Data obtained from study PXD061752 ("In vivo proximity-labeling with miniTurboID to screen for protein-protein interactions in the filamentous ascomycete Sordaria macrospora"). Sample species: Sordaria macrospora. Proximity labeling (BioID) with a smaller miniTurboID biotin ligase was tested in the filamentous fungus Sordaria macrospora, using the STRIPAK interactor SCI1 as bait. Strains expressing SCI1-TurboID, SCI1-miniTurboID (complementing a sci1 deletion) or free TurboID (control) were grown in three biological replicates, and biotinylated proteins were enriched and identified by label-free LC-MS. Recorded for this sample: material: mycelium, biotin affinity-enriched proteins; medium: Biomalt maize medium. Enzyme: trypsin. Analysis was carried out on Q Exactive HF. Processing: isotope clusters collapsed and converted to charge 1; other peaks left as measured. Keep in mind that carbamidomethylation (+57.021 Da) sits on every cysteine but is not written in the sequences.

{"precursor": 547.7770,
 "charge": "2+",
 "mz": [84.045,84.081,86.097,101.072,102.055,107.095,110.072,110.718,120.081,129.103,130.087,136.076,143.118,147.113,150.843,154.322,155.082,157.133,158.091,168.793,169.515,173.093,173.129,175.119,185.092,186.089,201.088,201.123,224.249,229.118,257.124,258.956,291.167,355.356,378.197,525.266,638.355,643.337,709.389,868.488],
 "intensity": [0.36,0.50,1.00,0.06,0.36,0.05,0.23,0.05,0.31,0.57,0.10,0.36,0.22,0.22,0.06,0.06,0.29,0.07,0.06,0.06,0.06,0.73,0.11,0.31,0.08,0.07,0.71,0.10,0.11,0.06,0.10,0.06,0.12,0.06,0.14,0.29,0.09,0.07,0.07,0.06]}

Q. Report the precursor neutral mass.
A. By the relation M = (m/z − 1.00728) × 2, M is 1093.539 Da.

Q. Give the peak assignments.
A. 147.113 [y1 +K], 291.167 [y3 +SG], 378.197 [y4 +S], 525.266 [y5 +F], 638.355 [y6 +L], 709.389 [y7 +A], 201.088 [b2 +AE], 129.103 [y1-H2O], 130.087 [y1-NH3], 173.093 [a2], 158.091 [internal AN-CO], 186.089 [internal AN], 257.124 [internal ANA], 84.045 [E-H2O immonium], 84.081 [K-NH3 immonium], 86.097 [L/I immonium], 102.055 [E immonium], 120.081 [F immonium]

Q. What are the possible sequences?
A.
1. AEANALFSSGK (high)

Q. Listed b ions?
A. b2.